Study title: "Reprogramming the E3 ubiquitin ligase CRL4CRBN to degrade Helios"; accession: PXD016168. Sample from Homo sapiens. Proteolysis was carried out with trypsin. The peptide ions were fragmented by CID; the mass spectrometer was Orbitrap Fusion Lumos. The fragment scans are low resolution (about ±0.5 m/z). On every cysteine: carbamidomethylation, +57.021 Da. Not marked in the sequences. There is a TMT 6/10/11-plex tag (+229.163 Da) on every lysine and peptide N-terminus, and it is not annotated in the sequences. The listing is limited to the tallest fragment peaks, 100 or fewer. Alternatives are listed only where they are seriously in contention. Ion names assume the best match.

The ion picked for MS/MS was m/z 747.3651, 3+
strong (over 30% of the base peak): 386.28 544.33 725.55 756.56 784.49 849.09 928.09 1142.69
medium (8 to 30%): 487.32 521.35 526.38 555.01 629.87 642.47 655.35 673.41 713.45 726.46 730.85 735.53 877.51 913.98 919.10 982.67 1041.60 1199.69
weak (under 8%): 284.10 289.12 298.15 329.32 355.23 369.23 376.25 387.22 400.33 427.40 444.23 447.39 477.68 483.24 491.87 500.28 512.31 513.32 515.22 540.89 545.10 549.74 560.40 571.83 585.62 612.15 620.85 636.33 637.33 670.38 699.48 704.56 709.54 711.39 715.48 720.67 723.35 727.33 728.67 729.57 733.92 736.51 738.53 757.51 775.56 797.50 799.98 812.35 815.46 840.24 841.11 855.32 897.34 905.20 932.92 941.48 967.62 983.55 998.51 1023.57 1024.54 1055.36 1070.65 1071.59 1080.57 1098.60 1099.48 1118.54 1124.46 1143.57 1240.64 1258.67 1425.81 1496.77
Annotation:
  386.28 y4
  487.32 y5 +T
  544.33 y6 +G
  673.41 y7 +E
  815.46 y9 +AA
  1041.60 y11 +PE
  521.35 y11(2+)
  1098.60 y12 +G
  1258.67 y13 +C
  629.87 y13(2+)
  799.98 y16(2+) +NPE
  329.32 b1 +V
  400.33 b2 +A
  642.47 b4 +LE
  756.56 b5 +N
  982.67 b7 +PE
  1142.69 b8 +C
  1199.69 b9 +G
  1425.81 b11 +PE
  713.45 b11(2+)
  1496.77 b12 +A
  784.49 b13(2+) +A
  849.09 b14(2+) +E
  877.51 b15(2+) +G
  928.09 b16(2+) +T
  369.23 y4-NH3
  526.38 y6-H2O
  655.35 y7-H2O
  797.50 y9-H2O
  1023.57 y11-H2O
  1240.64 y13-H2O
  738.53 b5-H2O
  919.10 b16-H2O(2+)
  387.22 y4 M+1
  757.51 b5 M+1
  983.55 b7 M+1
  1024.54 y11-H2O M+1
  1143.57 b8 M+1
Proposed sequence: VALENPECGPEAAEGTPGGR 0.99
PTMs: only the fixed ones | Formula: C90[13C]4H151N26[15N]O34S | Theoretical neutral mass: 2239.0742 Da | Bond coverage: 13 of 19 | From protein: R3H domain-containing protein 4 (R3HDM4, Q96D70) | Protein positions: 2-21 | Precursor neutral mass: 2239.073 Da